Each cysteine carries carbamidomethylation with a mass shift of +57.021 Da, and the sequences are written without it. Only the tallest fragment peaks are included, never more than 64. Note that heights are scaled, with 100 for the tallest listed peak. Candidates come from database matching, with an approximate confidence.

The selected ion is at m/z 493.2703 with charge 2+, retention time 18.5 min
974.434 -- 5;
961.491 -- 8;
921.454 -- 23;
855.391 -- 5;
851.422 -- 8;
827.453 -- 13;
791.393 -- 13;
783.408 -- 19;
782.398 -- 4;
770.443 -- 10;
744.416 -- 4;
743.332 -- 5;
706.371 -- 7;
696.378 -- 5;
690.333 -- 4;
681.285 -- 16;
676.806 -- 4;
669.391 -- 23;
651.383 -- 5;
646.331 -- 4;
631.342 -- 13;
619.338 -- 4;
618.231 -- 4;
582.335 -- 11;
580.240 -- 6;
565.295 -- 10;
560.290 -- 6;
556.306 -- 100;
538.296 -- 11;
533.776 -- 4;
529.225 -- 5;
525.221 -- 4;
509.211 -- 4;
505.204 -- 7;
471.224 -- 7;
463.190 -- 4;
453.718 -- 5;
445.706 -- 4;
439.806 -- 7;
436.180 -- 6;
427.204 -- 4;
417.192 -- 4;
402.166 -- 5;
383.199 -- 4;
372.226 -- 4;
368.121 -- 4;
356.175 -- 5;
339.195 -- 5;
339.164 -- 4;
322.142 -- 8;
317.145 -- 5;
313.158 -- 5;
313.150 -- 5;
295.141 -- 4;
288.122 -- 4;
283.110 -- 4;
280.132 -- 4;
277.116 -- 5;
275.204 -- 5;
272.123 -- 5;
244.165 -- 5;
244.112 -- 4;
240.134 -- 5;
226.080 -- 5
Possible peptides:
* ASGTLPSQPK, 0.99
Mods: none; Precursor error: +2.1 ppm; Intensity explained: 36%; Backbone bonds with an ion: 6 of 9; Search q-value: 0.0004; Organism: Homo sapiens
Explained peaks: y2+ at 244.165 | y3+ at 372.226 | y5+ at 556.306 | y6+ at 669.391 | y7+ at 770.443 | y8+ at 827.453 | b4+ at 317.145 | y5-H2O+ at 538.296 | y6-H2O+ at 651.383 | internal PSQ-H2O at 295.141 | internal PSQ at 313.150

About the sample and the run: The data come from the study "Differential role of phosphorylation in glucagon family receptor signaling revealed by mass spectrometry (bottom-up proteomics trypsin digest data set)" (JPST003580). Species sampled: Homo sapiens. The sample: strain: FreeStyle 293-F; material: cells; treatment: glucagon (1-29); dose: 1 µM; time: 10 min. Peptides were produced with trypsin as the protease.